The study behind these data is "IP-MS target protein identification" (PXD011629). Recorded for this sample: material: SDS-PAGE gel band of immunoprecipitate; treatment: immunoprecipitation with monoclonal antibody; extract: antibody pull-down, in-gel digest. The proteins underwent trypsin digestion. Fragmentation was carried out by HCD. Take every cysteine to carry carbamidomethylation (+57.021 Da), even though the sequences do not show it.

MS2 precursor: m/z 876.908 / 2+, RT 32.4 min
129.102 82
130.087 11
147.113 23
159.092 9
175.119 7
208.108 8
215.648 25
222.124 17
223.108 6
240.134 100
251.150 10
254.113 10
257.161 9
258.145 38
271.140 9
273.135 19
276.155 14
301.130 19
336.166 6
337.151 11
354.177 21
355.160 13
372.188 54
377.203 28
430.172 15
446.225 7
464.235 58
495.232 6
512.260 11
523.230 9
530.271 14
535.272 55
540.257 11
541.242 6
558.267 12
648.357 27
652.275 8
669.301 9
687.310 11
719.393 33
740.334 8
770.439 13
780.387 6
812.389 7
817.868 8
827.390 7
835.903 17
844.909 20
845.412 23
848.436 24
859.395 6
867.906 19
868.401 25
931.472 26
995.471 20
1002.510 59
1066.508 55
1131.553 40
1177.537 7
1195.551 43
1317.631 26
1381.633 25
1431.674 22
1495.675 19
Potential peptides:
1. EKNWEAM[Oxidation]EALASTEK [secure, 99%]
Theoretical neutral mass: 1751.8036 Da
Matched intensity: 85%
Bonds covered: 14 of 14
Protein: Kinectin (KTN1, Q86UP2)
Position in protein: 1034-1048
Neutral mass: 1751.801 Da
Residues the ladder does not order: none
Peak labels: y1-H2O+ = 129.102; y1-NH3+ = 130.087; y1+ = 147.113; immonium W = 159.092; b2-H2O+ = 240.134; b2+ = 258.145; internal NW-CO = 273.135; y2+ = 276.155; internal NW = 301.130; b3-H2O+ = 354.177; b3-NH3+ = 355.160; b3+ = 372.188; y3+ = 377.203; internal NWE = 430.172; y4-H2O+ = 446.225; y4+ = 464.235; a4+ = 530.271; y5+ = 535.272; b4-H2O+ = 540.257; b4-NH3+ = 541.242; b4+ = 558.267; y6+ = 648.357; b5-H2O+ = 669.301; b5+ = 687.310; y7+ = 719.393; b6-H2O+ = 740.334; y14-CH4SO++ = 780.387; y14++ = 812.389; prec-CH4SO++ = 844.909; prec-CH4SO++ isotope = 845.412; y8+ = 848.436; prec-H2O++ = 867.906; prec-NH3++ = 868.401; y9-CH4SO+ = 931.472; y9+ = 995.471; y10-CH4SO+ = 1002.510; y10+ = 1066.508; y11-CH4SO+ = 1131.553; y11-H2O+ = 1177.537; y11+ = 1195.551; y12-CH4SO+ = 1317.631; y12+ = 1381.633; y13-CH4SO+ = 1431.674; y13+ = 1495.675